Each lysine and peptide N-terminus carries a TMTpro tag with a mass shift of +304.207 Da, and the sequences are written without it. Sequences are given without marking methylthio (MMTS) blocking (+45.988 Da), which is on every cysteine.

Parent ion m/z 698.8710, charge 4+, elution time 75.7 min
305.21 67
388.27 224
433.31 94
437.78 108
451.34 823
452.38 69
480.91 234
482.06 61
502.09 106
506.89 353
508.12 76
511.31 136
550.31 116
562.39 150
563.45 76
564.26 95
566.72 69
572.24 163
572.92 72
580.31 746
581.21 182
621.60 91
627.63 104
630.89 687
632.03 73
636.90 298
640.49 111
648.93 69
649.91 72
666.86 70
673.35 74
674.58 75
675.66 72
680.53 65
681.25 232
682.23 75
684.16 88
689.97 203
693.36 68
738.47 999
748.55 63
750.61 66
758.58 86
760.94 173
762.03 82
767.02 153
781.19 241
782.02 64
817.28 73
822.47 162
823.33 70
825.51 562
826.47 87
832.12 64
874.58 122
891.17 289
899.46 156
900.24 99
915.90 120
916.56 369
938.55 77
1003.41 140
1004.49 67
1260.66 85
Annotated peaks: 433.31: b1 or y1-H2O | 451.34: y1 | 452.38: y1 13C | 506.89: y3++ | 562.39: y2-H2O | 580.31: y2 | 581.21: y2 13C | 630.89: b8++ | 636.90: y5++ | 640.49: y10+++ | 674.58: b3 | 760.94: b10++ | 767.02: y7++ | 822.47: y8-H2O++ | 825.51: b11++ | 874.58: b5 | 891.17: b12++ | 1003.41: b6 | 1004.49: b6 13C | 1260.66: b8
Shortlist:
1. QLQEAEQEMEEMKEK, 99%
Modified residues: only the fixed ones
Chemical formula: C100[13C]21H201N23[15N]6O40S2
Calculated monoisotopic mass: 2791.4554 Da
Precursor error: -0.2 ppm
Explained intensity: 48%
Bonds covered: 9 of 14
Precursor neutral mass: 2791.455 Da
Residues whose order the peaks leave open: Q1-Q3, E4-A5, Q7-E8, M9-E10

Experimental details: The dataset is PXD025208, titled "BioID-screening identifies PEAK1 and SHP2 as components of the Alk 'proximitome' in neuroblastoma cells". Sampled organism(s): Homo sapiens. Sample details: strain: neuroblastoma cell line expressing inducible ALK-BirA*; material: cells; extract: streptavidin pull-down of biotinylated proteins. Peptides were produced with trypsin as the protease. Peptides were fragmented with CID and the spectra were recorded on Orbitrap Fusion Lumos. Fragment masses are of low resolution, good to about 0.5 m/z.